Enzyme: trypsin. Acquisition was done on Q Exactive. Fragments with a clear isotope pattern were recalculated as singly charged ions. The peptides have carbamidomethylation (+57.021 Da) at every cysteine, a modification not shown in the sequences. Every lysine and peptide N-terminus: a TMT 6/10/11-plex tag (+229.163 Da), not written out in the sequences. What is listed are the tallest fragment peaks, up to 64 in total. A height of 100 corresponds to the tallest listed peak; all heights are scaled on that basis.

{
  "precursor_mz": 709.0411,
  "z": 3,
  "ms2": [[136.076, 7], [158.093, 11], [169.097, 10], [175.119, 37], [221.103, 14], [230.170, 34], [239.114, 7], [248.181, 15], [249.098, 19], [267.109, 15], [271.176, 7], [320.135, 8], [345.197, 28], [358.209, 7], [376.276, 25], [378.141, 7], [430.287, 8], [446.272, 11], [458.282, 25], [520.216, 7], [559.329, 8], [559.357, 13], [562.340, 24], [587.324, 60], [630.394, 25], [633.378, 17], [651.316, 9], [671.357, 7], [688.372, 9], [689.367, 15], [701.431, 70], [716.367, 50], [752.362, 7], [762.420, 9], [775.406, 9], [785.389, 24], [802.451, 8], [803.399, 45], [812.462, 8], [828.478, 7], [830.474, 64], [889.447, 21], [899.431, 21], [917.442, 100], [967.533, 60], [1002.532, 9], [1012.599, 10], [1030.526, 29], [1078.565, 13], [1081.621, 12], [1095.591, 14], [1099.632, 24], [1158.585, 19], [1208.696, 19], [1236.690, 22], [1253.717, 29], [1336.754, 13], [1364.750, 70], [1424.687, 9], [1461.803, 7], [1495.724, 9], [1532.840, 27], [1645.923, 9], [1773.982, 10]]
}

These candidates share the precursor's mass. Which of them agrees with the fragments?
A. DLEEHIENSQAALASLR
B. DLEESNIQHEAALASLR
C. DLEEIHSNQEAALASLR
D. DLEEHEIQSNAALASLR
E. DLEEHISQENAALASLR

B - DLEESNIQHEAALASLR. Matched b and y ions per candidate: 11 for A, 18 for B, 12 for C, 11 for D and 11 for E.

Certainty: 99%
Marked peaks:
y1: 175.119
y4: 446.272
y5: 559.357
y6: 630.394
y7: 701.431
y8: 830.474
y9: 967.533
y10: 1095.591
b1: 345.197
b2: 458.282
b3: 587.324
b4: 716.367
b5: 803.399
b6: 917.442
b7: 1030.526
b8: 1158.585
b10: 1424.687
b11: 1495.724
y1-17: 158.093
y2-17: 271.176
y3-17: 358.209
y8-18: 812.462
y10-17: 1078.565
b5-18: 785.389
b6-18: 899.431
a2: 430.287
a3: 559.329
a4: 688.372
a5: 775.406
a6: 889.447
a7: 1002.532
HE-28 internal: 239.114
HE-18 internal: 249.098
HE internal: 267.109
cleaved tag: 230.170